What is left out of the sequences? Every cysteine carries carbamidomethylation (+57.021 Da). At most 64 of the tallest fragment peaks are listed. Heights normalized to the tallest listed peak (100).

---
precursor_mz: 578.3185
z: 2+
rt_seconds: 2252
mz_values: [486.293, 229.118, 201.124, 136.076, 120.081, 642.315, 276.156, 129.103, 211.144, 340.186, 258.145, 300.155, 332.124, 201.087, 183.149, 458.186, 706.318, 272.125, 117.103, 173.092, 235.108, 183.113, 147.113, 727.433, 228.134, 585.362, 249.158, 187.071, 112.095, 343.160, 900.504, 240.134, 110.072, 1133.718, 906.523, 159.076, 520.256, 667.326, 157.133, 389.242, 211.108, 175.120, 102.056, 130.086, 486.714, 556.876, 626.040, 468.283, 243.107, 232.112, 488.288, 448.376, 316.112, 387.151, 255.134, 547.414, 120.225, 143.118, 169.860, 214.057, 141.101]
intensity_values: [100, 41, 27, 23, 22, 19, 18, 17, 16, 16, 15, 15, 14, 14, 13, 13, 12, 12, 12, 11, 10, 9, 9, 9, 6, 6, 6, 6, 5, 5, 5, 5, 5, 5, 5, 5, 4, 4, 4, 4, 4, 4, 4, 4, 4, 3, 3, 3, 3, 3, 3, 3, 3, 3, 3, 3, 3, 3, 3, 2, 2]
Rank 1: IDAEAAVPLEK
Conf.: confident, 99%
Calculated mass: 1154.6183 Da; Intensity explained: 62%; From protein: V-type ATP synthase subunit E (TPE_1792, S6A4A4); Position in protein: 64-74; Measured neutral mass: 1154.622 Da; Order not fixed by the main ion series: I1-D2
Marked peaks: y4 486.293 | b2 229.118 | a2 201.124 | y2 276.156 | y1-H2O 129.103 | int(PL) 211.144 | int(PLE) 340.186 | y2-H2O 258.145 | b3 300.155 | int(AE) 201.087 | int(PL-CO) 183.149 | int(AEA) 272.125 | int(AE-CO) 173.092 | y1 147.113 | y7 727.433 | y5 585.362 | int(DA) 187.071 | int(AEAA) 343.160 | int(DA-CO) 159.076 | y3 389.242 | b2-H2O 211.108 | immonium E 102.056 | y1-NH3 130.086 | y4-H2O 468.283 | int(DAE) 316.112 | int(DAEA) 387.151

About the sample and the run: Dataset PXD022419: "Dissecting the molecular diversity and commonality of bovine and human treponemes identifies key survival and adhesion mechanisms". Recorded for this sample: organism: Treponema pedis; material: cell pellet. The protein sample was treated with trypsin for digestion. Run on Q Exactive.